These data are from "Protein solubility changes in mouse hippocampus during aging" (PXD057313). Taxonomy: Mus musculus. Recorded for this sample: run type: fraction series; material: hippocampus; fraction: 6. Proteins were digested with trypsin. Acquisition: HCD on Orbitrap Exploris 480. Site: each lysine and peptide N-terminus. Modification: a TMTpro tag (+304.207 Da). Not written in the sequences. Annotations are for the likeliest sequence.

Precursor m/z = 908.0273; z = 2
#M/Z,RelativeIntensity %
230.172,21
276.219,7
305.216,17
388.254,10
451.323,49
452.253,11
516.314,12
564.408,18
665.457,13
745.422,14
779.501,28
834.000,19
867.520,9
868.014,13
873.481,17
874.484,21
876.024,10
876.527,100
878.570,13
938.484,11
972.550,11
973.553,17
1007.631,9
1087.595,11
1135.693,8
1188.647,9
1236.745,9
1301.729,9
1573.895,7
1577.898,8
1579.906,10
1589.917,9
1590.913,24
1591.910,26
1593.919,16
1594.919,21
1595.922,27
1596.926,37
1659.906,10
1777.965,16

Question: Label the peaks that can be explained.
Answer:
y1 451.323
y2 564.408
y3 665.457
y4 779.501
y5 878.570
b1 452.253
b2-CH4SO 516.314
b4-CH4SO 745.422
b5-CH4SO 873.481
b6-CH4SO 972.550
precursor-CH4SO++ 876.024
tag ion 305.216

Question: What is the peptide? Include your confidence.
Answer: M(+15.99)QTQQVNTLK
Conf.: near certain, 99%
Competing matches: n/a

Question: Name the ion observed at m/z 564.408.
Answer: m/z 564.408 = y2; the last 2 residues (LK), charge 1+.

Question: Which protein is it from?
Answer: Rho-associated protein kinase 2 (Rock2, P70336), residues 812 to 821.

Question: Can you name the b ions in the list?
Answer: b1.